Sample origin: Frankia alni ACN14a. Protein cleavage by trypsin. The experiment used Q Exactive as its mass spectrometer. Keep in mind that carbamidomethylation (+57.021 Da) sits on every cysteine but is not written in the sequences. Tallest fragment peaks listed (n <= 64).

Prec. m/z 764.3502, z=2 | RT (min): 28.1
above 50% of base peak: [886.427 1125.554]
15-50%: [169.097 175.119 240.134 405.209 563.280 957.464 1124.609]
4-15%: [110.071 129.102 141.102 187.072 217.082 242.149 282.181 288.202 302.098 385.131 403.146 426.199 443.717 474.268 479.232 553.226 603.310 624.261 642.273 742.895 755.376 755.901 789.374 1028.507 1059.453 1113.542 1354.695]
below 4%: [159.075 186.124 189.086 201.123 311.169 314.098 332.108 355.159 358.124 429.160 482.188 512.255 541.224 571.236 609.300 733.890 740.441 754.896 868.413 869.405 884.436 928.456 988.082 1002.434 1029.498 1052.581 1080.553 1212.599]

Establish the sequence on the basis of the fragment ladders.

The precursor at m/z 764.3502, charge 2+, has a neutral mass of 1526.686 Da.

From a start of water plus a proton (19.018), the y ions read from the C-terminal end:
y1 175.119: +156.101 = R
y2 288.202: +113.083 = L/I
y ion 474.268: +186.066 = a gap, perhaps W, or A + D, or E + G
y ion 603.310: +129.042 = E
y ion 789.374: +186.064 = a gap, perhaps W, or A + D, or E + G
y ion 886.427: +97.053 = P
y ion 957.464: +71.037 = A
y ion 1028.507: +71.043 = A
y ion 1125.554: +97.047 = P
What remains between the final y ion and the whole peptide (MH+)? 402.14 = an open gap

Take a proton (1.007) as the start and read the b series from the N-terminus:
b ion 187.072: +186.065 = a gap, perhaps W, or A + D, or E + G
b ion 302.098: +115.026 = D
b ion 403.146: +101.048 = T
b ion 571.236: +168.090 = a gap, perhaps A + P
b ion 642.273: +71.037 = A

Result: <gap 186.065>DTPAAP<gap 186.064>E<gap 186.066>LR, incomplete where a mass is shown. L = Leu or Ile.

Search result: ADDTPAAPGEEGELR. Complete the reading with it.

- AD: calculated 186.064, observed 186.065
- GE: calculated 186.064, observed 186.064
- GE: calculated 186.064, observed 186.066
Total: 1526.685 Da calculated, 1526.686 Da from the precursor.

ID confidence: very strong
Ion assignments: 886.427 y8 | 1125.554 y11 | 175.119 y1 | 957.464 y9 | 240.134 internal-PAA | 563.280 y11(2+) | 169.097 internal-PA | 789.374 y7 | 403.146 b4 | 1028.507 y10 | 302.098 b3 | 443.717 y8(2+) | 217.082 internal-DT | 624.261 b7-H2O | 187.072 b2 | 288.202 y2 | 603.310 y5 | 385.131 b4-H2O | 479.232 y9(2+) | 474.268 y4 | 642.273 b7 | 141.102 internal-PA-CO | 553.226 b6-H2O | 332.108 internal-DDT | 189.086 internal-DT-CO | 314.098 internal-DDT-H2O | 869.405 y8-NH3 | 571.236 b6 | 482.188 b5-H2O | 355.159 internal-APGE | 159.075 a2 | 429.160 internal-DDTP | 868.413 y8-H2O